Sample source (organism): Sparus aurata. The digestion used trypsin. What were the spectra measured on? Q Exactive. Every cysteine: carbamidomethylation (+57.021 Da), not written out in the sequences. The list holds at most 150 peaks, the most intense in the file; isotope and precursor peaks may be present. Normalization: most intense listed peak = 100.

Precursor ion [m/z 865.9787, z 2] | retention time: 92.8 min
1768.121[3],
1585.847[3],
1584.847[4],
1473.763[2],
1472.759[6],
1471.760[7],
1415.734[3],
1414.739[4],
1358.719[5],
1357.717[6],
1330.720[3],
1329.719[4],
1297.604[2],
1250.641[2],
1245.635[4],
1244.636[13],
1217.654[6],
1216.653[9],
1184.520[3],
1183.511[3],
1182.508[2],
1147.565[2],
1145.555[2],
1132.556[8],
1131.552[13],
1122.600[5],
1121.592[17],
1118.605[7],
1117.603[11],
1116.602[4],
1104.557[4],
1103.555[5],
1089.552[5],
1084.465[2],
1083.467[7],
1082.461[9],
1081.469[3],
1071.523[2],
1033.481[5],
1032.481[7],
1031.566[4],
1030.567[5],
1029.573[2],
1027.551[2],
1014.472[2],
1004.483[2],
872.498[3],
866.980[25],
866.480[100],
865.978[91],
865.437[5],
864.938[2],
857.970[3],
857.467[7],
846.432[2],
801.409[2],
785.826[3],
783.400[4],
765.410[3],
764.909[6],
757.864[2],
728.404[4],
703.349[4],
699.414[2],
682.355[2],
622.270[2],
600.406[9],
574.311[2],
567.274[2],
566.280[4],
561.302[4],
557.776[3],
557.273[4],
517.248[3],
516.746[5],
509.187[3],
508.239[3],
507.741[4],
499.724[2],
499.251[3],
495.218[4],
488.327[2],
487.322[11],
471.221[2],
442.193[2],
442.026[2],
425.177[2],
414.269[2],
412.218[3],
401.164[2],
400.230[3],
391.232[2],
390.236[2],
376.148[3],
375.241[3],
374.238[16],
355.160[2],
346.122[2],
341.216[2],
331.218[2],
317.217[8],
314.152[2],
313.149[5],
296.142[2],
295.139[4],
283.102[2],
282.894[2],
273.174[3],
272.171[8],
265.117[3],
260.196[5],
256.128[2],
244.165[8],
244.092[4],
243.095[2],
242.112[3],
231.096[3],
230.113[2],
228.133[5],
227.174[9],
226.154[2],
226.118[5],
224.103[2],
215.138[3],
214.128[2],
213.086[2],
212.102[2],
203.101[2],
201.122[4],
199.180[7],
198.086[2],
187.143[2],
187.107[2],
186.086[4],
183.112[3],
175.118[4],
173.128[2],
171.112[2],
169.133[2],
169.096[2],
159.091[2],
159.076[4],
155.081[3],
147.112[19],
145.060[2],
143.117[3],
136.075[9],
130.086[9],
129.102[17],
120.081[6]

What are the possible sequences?
GRVNFENNTVILGGLK, 0.99

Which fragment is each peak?
m/z 866.480: prec++ isotope
m/z 865.978: prec++
m/z 866.980: prec++ 2nd isotope
m/z 147.112: y1+
m/z 129.102: y1-H2O+
m/z 374.238: y4+
m/z 1244.636: b11+
m/z 1131.552: b10+
m/z 487.322: y5+
m/z 600.406: y6+
m/z 130.086: y1-NH3+
m/z 1132.556: b10+ isotope
m/z 317.217: y3+
m/z 1032.481: b9+
m/z 1471.760: b14+
m/z 857.467: prec-NH3++
m/z 1472.759: b14+ isotope
m/z 120.081: immonium F
m/z 1357.717: b12+
m/z 260.196: y2+
m/z 1358.719: b12+ isotope
m/z 1033.481: b9+ isotope
m/z 1103.555: a10+
m/z 228.133: int(LGG)
m/z 516.746: b9++
m/z 1245.635: b11+ isotope
m/z 703.349: b6+
m/z 1104.557: a10+ isotope
m/z 507.741: b9-H2O++
m/z 1414.739: b13+
m/z 1584.847: b15+
m/z 1329.719: a12+
m/z 566.280: b10++
m/z 857.970: prec-NH3++ isotope
m/z 1330.720: a12+ isotope
m/z 1585.847: b15+ isotope
m/z 375.241: y4+ isotope
m/z 1415.734: b13+ isotope
m/z 508.239: b9-H2O++ isotope
m/z 517.248: b9++ isotope
m/z 214.128: b2+
m/z 1473.763: b14+ 2nd isotope
m/z 1004.483: a9+
m/z 488.327: y5+ isotope
m/z 1014.472: b9-H2O+
m/z 341.216: int(ILGG)
m/z 574.311: b5+
Probable co-eluting peptide: GSSSYEPQITYQFPK (2+), giving b2+ 145.060, y2+ 244.165, y3+ 391.232, y5+ 682.355, y6+ 783.400, y9+ 1121.592, y10+ 1250.641